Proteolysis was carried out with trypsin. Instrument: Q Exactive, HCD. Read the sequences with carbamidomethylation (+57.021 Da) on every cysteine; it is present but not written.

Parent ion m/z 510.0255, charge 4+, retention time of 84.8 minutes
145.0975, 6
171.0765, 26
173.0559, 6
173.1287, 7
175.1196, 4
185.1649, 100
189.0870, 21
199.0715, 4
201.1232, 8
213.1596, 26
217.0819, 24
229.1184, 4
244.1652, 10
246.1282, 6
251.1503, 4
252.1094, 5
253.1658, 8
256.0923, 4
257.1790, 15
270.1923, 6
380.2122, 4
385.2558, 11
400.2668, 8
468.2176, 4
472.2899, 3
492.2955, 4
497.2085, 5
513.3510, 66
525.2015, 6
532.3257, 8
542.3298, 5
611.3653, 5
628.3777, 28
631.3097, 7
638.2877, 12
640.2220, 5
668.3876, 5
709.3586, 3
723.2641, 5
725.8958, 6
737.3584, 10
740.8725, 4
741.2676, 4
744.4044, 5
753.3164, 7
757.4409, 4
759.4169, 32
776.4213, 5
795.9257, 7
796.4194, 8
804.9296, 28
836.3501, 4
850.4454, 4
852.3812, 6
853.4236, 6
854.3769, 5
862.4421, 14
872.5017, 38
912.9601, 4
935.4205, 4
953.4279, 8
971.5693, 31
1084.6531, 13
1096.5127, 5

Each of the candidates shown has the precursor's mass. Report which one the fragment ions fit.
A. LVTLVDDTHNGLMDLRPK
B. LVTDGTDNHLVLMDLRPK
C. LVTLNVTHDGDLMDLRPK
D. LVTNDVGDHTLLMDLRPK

B.

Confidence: firm
Peak labels:
int(DG)	173.0559
int(VT-CO)	173.1287
a2+	185.1649
int(TD-CO)	189.0870
int(TD-H2O)	199.0715
int(VT)	201.1232
b2+	213.1596
int(TD)	217.0819
int(DL)	229.1184
y2+	244.1652
int(HL)	251.1503
int(NH)	252.1094
y4++	257.1790
int(LR)	270.1923
y6++	380.2122
y3+	400.2668
b9-H2O++	468.2176
y4+	513.3510
y10++	611.3653
y5+	628.3777
y11++	668.3876
y12++	725.8958
y6+	759.4169
y13++	776.4213
y14-H2O++	795.9257
y14-NH3++	796.4194
y14++	804.9296
y15++	862.4421
y7+	872.5017
y16++	912.9601
b9-H2O+	935.4205
b9+	953.4279
y8+	971.5693
y9+	1084.6531